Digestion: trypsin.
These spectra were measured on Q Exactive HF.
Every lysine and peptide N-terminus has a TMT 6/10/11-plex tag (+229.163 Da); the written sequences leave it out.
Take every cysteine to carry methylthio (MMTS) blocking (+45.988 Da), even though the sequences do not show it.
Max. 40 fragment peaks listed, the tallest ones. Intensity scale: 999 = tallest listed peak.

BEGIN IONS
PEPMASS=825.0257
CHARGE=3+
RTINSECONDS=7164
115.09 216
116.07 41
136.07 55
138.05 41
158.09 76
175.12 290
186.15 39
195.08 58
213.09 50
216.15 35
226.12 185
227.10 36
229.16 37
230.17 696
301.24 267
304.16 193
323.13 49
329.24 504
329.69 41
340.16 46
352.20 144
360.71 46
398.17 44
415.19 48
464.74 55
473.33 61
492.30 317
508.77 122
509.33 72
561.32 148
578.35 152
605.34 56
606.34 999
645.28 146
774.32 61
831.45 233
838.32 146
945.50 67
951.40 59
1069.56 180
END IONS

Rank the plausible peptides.
- VYNPQNAEDDM[Oxidation]IEM[Oxidation]EEER (prob. 99%)

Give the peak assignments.
b3 = 606.34, cleaved tag = 230.17, b1 = 329.24, b2 = 492.30, y1 = 175.12, a1 = 301.24, b5 = 831.45, y2 = 304.16, internal PQ = 226.12, a3 = 578.35, y6 = 838.32, y5-CH4SO = 645.28, y1-NH3 = 158.09, b6 = 945.50, y6-CH4SO = 774.32, y7 = 951.40, imm. Y = 136.07, y3-H2O = 415.19, internal NPQ = 340.16